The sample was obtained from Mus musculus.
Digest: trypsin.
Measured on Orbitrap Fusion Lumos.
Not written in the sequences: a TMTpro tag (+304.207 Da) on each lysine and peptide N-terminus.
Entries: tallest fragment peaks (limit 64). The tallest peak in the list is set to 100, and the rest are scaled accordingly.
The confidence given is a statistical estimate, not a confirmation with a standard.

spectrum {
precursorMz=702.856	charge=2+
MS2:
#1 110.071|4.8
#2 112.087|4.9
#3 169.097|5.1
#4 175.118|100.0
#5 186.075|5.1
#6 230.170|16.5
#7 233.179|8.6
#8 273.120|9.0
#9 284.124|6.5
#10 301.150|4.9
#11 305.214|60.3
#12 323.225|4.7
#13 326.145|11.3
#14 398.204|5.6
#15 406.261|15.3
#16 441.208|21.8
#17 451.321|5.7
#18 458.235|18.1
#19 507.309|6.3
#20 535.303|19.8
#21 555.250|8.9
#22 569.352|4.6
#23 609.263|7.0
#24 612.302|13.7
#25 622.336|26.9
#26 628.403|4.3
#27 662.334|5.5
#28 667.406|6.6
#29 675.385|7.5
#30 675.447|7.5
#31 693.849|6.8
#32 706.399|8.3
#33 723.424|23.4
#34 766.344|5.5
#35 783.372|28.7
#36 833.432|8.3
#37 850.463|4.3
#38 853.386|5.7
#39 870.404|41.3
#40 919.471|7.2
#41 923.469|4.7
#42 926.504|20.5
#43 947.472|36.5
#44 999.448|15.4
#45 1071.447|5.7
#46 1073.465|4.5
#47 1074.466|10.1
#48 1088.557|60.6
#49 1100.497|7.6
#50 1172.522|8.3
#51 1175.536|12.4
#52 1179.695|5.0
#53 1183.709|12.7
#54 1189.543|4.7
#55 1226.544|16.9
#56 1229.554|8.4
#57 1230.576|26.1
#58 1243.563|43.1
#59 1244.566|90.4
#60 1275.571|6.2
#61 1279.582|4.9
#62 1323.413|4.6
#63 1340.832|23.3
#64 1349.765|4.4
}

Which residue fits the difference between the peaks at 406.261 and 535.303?
The spacing of 129.042 matches glutamate (E), whose residue mass is 129.043.

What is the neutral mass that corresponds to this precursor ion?
It comes to 1403.697 Da, via (m/z − 1.00728) × 2.

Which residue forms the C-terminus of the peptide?
Arginine (R).

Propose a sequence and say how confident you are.
#1 TESPGGNPADR - secure, 99%

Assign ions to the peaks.
y1+ 175.118, whole tag 305.214, y9+ 870.404, b7+ 947.472, y8+ 783.372, b3+ 622.336, y4-NH3+ 441.208, b2+ 535.303, y4+ 458.235, y10+ 999.448, b1+ 406.261, internal-PGGN 326.145, y2-NH3+ 273.120, y5-NH3+ 555.250, b6+ 833.432, prec-H2O++ 693.849, internal-PAD 284.124, a2+ 507.309, y9-NH3+ 853.386, y8-NH3+ 766.344, immonium R-NH3 112.087

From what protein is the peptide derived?
Partitioning defective 3 homolog B (Pard3b, Q9CSB4), residues 88 to 98.